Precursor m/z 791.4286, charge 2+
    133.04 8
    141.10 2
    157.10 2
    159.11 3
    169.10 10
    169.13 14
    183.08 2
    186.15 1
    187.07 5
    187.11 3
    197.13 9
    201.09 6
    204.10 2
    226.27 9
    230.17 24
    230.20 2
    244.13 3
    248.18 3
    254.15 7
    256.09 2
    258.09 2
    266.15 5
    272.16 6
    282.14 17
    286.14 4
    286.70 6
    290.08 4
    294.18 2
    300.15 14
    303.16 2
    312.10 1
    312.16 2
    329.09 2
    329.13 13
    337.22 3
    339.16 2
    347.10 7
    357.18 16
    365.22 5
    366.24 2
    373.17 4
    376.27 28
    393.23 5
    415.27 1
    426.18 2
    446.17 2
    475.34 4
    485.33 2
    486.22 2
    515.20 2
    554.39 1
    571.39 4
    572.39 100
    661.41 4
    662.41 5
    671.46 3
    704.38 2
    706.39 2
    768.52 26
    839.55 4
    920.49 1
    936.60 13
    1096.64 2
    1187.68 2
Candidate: (+42.01)-ASVGEC(+57.02)PAPVPVK(+229.16) (prob. 99%)
Modifications: acetylation on the N-terminus, carbamidomethylation on C6 and a TMT 6/10/11-plex tag on K13
Chemical formula: C67[13C]4H117N16[15N]O21S
Backbone bonds with an ion: 11 of 12
Protein's organism: Homo sapiens
Precursor neutral mass: 1580.843 Da
Fragment matches: 133.04 is imm. C(cam), 141.10 is PA-CO internal, 157.10 is VG internal, 159.11 is SV-CO internal, 169.10 is PA internal, 169.13 is PV-CO internal, 183.08 is b2-H2O, 187.07 is GE internal, 187.11 is SV internal, 197.13 is PV internal, 201.09 is b2, 230.17 is intact tag, 244.13 is SVG internal, 266.15 is PAP internal, 272.16 is a3, 282.14 is b3-H2O, 286.14 is VGE internal, 290.08 is EC(+57.02) internal, 294.18 is PVP internal, 300.15 is b3, 329.13 is C(+57.02)PA internal, 339.16 is b4-H2O, 347.10 is GEC(+57.02) internal, 357.18 is b4, 373.17 is SVGE internal, 376.27 is y1, 426.18 is C(+57.02)PAP internal, 446.17 is VGEC(+57.02) internal, 475.34 is y2, 486.22 is b5, 554.39 is y3-H2O, 572.39 is y3, 671.46 is y4, 768.52 is y5, 839.55 is y6, 936.60 is y7, 1096.64 is y8

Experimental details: In terms of species, the sample is from Homo sapiens. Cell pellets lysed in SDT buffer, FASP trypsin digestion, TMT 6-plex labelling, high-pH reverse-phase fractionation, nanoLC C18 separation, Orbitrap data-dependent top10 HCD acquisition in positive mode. Experimental condition: strain: SaOS-2; material: osteosarcoma cells; tmt mix: MST4 overexpression and empty vector control, three replicates each. Digestion of the proteins employed trypsin. Data were collected with HCD fragmentation on Orbitrap Fusion.